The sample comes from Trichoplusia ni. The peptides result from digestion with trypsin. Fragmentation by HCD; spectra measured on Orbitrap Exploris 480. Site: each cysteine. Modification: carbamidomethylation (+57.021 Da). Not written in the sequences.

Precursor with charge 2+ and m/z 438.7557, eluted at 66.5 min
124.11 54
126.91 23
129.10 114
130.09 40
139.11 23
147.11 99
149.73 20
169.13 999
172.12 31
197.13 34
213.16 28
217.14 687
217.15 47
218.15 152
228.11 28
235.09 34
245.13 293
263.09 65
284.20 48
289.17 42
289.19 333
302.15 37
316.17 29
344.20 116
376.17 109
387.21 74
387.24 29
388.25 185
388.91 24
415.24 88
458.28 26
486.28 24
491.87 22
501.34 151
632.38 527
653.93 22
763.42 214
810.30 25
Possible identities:
* LMMLVAAK (very high, 99%)
Modifications: none
Calculated monoisotopic mass: 875.4973 Da
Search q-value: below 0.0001
Protein: Chromodomain-helicase-DNA-binding protein Mi-2 homolog isoform X1 (LOC113504594, A0A7E5WPT3)
Organism: Trichoplusia ni
Observed mass: 875.497 Da
Assigned peaks: 129.10: y1-H2O, 130.09: y1-NH3, 147.11: y1, 213.16: internal LV, 217.14: a2, 218.15: y2, 235.09: internal MM-CO, 245.13: b2, 263.09: internal MM, 284.20: internal LVA, 289.19: y3, 344.20: internal MLV, 376.17: b3, 388.25: y4, 415.24: internal MLVA, 501.34: y5, 632.38: y6, 763.42: y7